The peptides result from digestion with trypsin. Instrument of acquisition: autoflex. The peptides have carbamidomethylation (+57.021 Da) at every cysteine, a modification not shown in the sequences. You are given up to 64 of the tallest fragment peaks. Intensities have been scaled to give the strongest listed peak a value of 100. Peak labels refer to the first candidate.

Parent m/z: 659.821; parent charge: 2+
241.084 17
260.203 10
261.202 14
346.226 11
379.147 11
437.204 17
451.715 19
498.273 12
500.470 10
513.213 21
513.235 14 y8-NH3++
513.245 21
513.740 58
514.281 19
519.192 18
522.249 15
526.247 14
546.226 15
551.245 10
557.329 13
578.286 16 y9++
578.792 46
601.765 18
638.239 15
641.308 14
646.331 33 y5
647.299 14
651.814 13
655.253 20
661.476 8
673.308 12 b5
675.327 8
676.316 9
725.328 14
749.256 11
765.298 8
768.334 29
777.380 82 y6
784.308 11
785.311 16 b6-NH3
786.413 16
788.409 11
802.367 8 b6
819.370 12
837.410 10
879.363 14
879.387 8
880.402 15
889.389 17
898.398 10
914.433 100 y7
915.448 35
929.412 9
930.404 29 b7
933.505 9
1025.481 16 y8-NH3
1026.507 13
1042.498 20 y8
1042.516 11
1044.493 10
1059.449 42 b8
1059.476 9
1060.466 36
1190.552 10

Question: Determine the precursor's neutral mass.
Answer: 1317.627 Da. Working: subtract the proton mass 1.00728 from the m/z, then multiply by 2.

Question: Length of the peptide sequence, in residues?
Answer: Residues: 10.

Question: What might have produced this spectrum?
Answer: YIQHMEQELK
Conf.: 0.99
Other contenders: nothing close

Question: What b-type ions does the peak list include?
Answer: b5, b6, b7 and b8.

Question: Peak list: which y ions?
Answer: y5, y6, y7, y8 and y9.